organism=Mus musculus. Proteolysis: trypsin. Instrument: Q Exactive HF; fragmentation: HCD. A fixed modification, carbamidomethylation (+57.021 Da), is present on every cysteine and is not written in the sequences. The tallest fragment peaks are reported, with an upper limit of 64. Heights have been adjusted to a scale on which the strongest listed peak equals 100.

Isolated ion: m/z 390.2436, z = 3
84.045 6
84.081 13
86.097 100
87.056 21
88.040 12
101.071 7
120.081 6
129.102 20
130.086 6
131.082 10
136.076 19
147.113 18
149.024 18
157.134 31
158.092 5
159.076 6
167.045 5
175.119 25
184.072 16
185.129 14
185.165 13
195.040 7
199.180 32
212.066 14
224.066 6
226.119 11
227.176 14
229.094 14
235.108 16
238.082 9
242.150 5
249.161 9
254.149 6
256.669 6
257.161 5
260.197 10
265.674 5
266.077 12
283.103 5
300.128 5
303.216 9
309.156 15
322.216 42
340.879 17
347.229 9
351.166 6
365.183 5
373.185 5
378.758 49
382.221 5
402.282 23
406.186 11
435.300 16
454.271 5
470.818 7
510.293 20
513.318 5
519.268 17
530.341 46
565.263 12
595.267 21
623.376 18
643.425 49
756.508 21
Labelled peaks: 175.119 -> y1 +R | 303.216 -> y2 +K | 402.282 -> y3 +V | 530.341 -> y4 +Q | 265.674 -> y4++ | 643.425 -> y5 +L | 322.216 -> y5++ | 756.508 -> y6 +L | 378.758 -> y6++ | 435.300 -> y7++ +L | 470.818 -> y8++ +A | 229.094 -> b2 +NN | 300.128 -> b3 +A | 158.092 -> y1-NH3 | 513.318 -> y4-NH3 | 257.161 -> y4-NH3++ | 212.066 -> b2-NH3 | 283.103 -> b3-NH3 | 87.056 -> a1 | 157.134 -> internal AL-CO | 185.129 -> internal AL | 199.180 -> internal LL-CO | 227.176 -> internal LL | 242.150 -> internal LQ | 84.045 -> Q-NH3 immonium | 84.081 -> K-NH3 immonium | 86.097 -> L/I immonium | 101.071 -> Q immonium
Candidates:
1. NNALLLQVKR | 99%
Modifications: none; Formula: C51H93N17O14; Error: +0.2 ppm; Backbone bonds with an ion: 8 of 9; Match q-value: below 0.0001; Protein match: Titin (Ttn, A2ASS6); Location: 9190-9199; Residues whose order the peaks leave open: none